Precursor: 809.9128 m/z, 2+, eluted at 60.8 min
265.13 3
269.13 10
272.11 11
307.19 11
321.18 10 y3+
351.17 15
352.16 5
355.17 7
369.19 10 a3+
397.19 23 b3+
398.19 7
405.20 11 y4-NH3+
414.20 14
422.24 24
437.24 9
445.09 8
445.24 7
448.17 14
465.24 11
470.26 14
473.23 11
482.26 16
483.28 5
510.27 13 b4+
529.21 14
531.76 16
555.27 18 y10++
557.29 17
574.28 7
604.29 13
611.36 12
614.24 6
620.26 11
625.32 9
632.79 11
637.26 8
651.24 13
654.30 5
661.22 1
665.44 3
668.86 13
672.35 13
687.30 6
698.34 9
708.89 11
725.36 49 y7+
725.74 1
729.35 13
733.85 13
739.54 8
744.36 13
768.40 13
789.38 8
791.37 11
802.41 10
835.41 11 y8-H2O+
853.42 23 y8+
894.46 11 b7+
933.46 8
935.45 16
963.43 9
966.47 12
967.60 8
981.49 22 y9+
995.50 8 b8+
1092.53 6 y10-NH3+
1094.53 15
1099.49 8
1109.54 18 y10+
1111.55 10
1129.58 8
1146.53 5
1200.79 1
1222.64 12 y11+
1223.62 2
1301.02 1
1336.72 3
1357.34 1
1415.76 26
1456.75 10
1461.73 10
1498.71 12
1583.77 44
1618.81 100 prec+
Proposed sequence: WN[Ammonia-loss]LLQQQTTTTSSK
Assignment confidence: 70%

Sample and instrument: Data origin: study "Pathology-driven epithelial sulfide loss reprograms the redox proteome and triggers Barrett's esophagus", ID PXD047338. The sample under study is from Homo sapiens. Sample details: material: esophageal biopsy. The peptides come from proteins digested with trypsin. Acquired on timsTOF Pro 2.